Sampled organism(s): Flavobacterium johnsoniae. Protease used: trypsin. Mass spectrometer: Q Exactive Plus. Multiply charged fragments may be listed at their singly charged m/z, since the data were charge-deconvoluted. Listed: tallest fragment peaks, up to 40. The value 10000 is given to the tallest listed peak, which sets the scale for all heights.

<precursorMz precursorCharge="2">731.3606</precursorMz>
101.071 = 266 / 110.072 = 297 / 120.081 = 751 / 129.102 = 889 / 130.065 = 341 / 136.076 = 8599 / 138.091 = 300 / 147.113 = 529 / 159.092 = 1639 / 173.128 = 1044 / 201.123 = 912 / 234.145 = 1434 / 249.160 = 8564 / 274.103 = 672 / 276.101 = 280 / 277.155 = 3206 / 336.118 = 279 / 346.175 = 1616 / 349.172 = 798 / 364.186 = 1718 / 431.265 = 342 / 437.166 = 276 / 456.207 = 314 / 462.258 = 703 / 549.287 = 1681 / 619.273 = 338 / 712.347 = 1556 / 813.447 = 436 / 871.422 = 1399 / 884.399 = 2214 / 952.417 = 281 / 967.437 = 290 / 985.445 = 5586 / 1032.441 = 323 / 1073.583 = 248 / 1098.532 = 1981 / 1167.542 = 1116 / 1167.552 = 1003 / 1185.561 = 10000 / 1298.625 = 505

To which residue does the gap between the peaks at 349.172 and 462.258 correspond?
A difference of 113.086 is observed; it matches leucine or isoleucine (L/I), residue mass 113.084.

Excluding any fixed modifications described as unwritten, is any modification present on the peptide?
Yes - carbamidomethylation on D6.

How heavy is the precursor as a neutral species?
Computed: 1460.707 Da. Method: (m/z − 1.00728) × 2.

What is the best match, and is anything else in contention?
YLSLTD[Carbamidomethyl]YSLDSK - 90%

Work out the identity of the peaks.
m/z 129.102: y1-H2O
m/z 136.076: imm. Y
m/z 147.113: y1
m/z 173.128: internal LS-CO
m/z 201.123: internal LS
m/z 234.145: y2
m/z 249.160: a2
m/z 274.103: internal TD[Carbamidomethyl]
m/z 277.155: b2
m/z 336.118: internal D[Carbamidomethyl]Y
m/z 346.175: b3-H2O
m/z 349.172: y3
m/z 364.186: b3
m/z 437.166: internal TD[Carbamidomethyl]Y
m/z 462.258: y4
m/z 549.287: y5
m/z 712.347: y6
m/z 884.399: y7
m/z 967.437: y8-H2O
m/z 985.445: y8
m/z 1098.532: y9
m/z 1167.552: y10-H2O
m/z 1185.561: y10

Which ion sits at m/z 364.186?
Peak at m/z 364.186, assigned b3: the first 3 residues (YLS), charge 1+.

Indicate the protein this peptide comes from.
Tetratricopeptide repeat-containing protein (SAMN05444388_1117, A0A1M5T6F1), residues 261 to 272; the same sequence is also encoded elsewhere (other genes: 1).

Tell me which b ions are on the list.
b2 and b3.

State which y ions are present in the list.
y1, y2, y3, y4, y5, y6, y7, y8, y9 and y10.